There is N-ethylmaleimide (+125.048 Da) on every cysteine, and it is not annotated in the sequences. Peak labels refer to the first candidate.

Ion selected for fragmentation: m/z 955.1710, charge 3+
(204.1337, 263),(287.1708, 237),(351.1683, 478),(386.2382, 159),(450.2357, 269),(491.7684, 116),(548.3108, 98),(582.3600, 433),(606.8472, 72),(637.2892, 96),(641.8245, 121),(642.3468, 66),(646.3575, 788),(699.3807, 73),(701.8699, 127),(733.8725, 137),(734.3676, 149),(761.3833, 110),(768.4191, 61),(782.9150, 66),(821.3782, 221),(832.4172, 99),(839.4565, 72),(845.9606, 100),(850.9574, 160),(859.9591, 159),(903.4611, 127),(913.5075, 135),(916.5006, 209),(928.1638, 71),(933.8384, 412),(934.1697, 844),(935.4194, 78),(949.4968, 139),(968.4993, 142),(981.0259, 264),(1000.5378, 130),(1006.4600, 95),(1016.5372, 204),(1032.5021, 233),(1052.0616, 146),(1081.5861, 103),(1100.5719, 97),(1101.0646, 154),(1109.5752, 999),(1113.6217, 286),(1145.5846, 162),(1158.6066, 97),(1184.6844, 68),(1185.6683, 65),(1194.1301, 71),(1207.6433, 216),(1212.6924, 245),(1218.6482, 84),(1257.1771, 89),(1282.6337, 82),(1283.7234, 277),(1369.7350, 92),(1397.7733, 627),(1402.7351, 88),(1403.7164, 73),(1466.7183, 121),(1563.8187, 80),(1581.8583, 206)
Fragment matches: 204.13 y2, 351.17 y3, 450.24 y4, 646.36 y6, 761.38 y7, 832.42 y8, 903.46 y9, 1032.50 y10, 1145.58 y11, 1282.63 y12, 641.82 y12^2, 1466.72 y14, 733.87 y14^2, 699.38 b6, 913.51 b8, 1000.54 b9, 1113.62 b10, 1212.69 b11, 606.85 b11^2, 1283.72 b12, 1397.77 b13, 1581.86 b15, 859.96 b16^2, 916.50 b17^2, 981.03 b18^2, 1016.54 b19^2, 1052.06 b20^2, 1109.58 b21^2, 1207.64 b23^2, 1257.18 b24^2, 287.17 y3-64, 386.24 y4-64, 582.36 y6-64, 768.42 y8-64, 839.46 y9-64, 968.50 y10-64, 1081.59 y11-64, 1218.65 y12-64, 1402.74 y14-64, 701.87 y14-64^2, 491.77 b9-18^2, 548.31 b10-18^2, 782.92 b15-17^2, 850.96 b16-18^2, 1100.57 b21-18^2, 1101.06 b21-17^2, 933.84 precursor-64^3, 949.50 precursor-17^3, 734.37 y14^2 isotope, 934.17 precursor-64^3 isotope
Top candidate: VTDRNITLSLVANPSHLEAADPVVM[Oxidation]GK (firm)
PTMs: oxidation on M25
Monoisotopic mass: 2862.4909 Da
Precursor mass error: +0.1 ppm
From protein: 2-oxoglutarate dehydrogenase complex component E1 (Ogdh, Q5XI78)
Residues: 361-387
Observed mass: 2862.491 Da
Order not fixed by the main ion series: V1-I6, T7-L8, P14-S15, P22-V23, G26-K27

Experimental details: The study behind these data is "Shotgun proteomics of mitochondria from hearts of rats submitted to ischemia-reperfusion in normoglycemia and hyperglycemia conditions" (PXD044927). The sample material stems from Rattus norvegicus. Study of how hyperglycemia affects heart sensitivity to ischemia-reperfusion. Isolated rat hearts were perfused ex vivo with normoglycemic or hyperglycemic Krebs-Henseleit buffer and submitted to ischemia-reperfusion, and cardiac mitochondria were analysed by label-free shotgun proteomics. Conditions of this sample: material: cardiac mitochondria; treatment: ex vivo ischemia-reperfusion; medium: hyperglycemic Krebs-Henseleit buffer. Protein cleavage by trypsin. Spectra were acquired on Q Exactive HF.